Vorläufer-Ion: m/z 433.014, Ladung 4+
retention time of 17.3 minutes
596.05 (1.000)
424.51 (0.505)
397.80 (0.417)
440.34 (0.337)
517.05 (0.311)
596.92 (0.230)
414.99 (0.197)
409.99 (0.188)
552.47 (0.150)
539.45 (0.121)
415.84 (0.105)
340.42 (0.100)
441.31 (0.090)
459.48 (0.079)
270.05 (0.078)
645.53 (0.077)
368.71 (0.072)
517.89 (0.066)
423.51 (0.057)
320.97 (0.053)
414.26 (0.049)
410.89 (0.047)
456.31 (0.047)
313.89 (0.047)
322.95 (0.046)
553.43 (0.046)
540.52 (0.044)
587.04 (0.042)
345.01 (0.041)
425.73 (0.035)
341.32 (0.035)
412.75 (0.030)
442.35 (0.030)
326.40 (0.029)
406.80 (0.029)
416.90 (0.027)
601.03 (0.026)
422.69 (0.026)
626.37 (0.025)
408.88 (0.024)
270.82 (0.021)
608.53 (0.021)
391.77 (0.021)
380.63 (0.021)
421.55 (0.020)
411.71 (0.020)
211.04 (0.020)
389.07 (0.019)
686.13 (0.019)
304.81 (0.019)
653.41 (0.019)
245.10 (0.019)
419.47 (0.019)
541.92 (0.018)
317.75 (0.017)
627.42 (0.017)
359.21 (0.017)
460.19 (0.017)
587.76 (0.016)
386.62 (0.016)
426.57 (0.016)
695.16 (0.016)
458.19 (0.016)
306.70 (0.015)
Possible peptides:
1) KVLVVSADVYRPAAIK: very strong, 99%
Modifications: none | Intensity explained: 54% | Bond coverage: 6 of 15 | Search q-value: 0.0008 | Measured neutral mass: 1728.027 Da
Labelled peaks:
596.05 (1.000) <y11^2>
424.51 (0.505) <unknown>
397.80 (0.417) <y11^3 or b8-18^2>
440.34 (0.337) <b4>
517.05 (0.311) <y9^2>
596.92 (0.230) <unknown>
414.99 (0.197) <unknown>
409.99 (0.188) <y7^2>
552.47 (0.150) <y10^2>
539.45 (0.121) <b5>
415.84 (0.105) <unknown>
340.42 (0.100) <b7-18^2>
441.31 (0.090) <b4 isotope>
459.48 (0.079) <y8^2>
270.05 (0.078) <unknown>
645.53 (0.077) <y12^2>
368.71 (0.072) <unknown>
517.89 (0.066) <unknown>
423.51 (0.057) <unknown>
320.97 (0.053) <unknown>
414.26 (0.049) <unknown>
410.89 (0.047) <unknown>
456.31 (0.047) <unknown>
313.89 (0.047) <unknown>
322.95 (0.046) <unknown>
553.43 (0.046) <unknown>
540.52 (0.044) <b5 isotope>
587.04 (0.042) <unknown>
345.01 (0.041) <unknown>
425.73 (0.035) <unknown>
341.32 (0.035) <unknown>
412.75 (0.030) <unknown>
442.35 (0.030) <unknown>
326.40 (0.029) <unknown>
406.80 (0.029) <unknown>
416.90 (0.027) <unknown>
601.03 (0.026) <unknown>
422.69 (0.026) <unknown>
626.37 (0.025) <b6>
408.88 (0.024) <unknown>
270.82 (0.021) <unknown>
608.53 (0.021) <unknown>
391.77 (0.021) <unknown>
380.63 (0.021) <unknown>
421.55 (0.020) <unknown>
411.71 (0.020) <unknown>
211.04 (0.020) <unknown>
389.07 (0.019) <unknown>
686.13 (0.019) <unknown>
304.81 (0.019) <unknown>
653.41 (0.019) <unknown>
245.10 (0.019) <unknown>
419.47 (0.019) <unknown>
541.92 (0.018) <unknown>
317.75 (0.017) <unknown>
627.42 (0.017) <unknown>
359.21 (0.017) <unknown>
460.19 (0.017) <unknown>
587.76 (0.016) <unknown>
386.62 (0.016) <unknown>
426.57 (0.016) <unknown>
695.16 (0.016) <unknown>
458.19 (0.016) <unknown>
306.70 (0.015) <unknown>

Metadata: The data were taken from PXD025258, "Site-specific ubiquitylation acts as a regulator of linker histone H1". Conditions of this sample: method: intact protein mass, micrOTOF II ESI-TOF. The digesting enzyme was trypsin. Tandem mass spectra were obtained by CID. The fragment scans are low resolution (about ±0.5 m/z).